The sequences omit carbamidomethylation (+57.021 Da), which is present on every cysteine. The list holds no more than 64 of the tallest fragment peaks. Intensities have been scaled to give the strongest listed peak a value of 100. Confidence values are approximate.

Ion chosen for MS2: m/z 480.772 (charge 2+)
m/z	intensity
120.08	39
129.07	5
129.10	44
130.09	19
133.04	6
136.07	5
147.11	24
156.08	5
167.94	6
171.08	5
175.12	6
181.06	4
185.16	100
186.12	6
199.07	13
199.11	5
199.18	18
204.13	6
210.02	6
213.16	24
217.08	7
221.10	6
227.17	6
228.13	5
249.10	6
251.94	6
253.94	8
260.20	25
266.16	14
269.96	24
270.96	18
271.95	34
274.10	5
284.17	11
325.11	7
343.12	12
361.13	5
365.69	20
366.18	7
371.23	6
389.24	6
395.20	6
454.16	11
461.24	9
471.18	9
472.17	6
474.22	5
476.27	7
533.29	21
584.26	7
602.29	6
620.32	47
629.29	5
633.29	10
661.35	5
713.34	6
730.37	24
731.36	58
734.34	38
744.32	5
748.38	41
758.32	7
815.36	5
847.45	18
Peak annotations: 129.10 y1-H2O, 130.09 y1-NH3, 147.11 y1, 185.16 a2, 199.07 int SE-H2O, 213.16 b2, 217.08 int SE, 228.13 int VQ, 260.20 y2, 274.10 int GSE, 361.13 int SGSE, 365.69 y7-H2O^2+, 366.18 y7-NH3^2+, 371.23 y3-H2O, 389.24 y3, 476.27 y4, 533.29 y5, 620.32 y6, 730.37 y7-H2O, 731.36 y7-NH3, 748.38 y7, 847.45 y8
Match: LVQSGSELK [very high, 99%]
Matched intensity: 56%
Backbone bonds with an ion: 8 of 8
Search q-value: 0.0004
Protein match: Immunoglobulin heavy variable 7-4-1 (IGHV7-4-1, A0A0J9YVY3)
Location: 23-31
Species: Homo sapiens
Precursor neutral mass: 959.529 Da
Specificity: one end was not made by the enzyme

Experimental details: Origin (species): Homo sapiens. Experimental condition: material: cord blood serum; clinical group: HLA-conferred type 1 diabetes risk; time: birth. Cleavage enzyme: trypsin. Instrument = Q Exactive HF; fragmentation = HCD.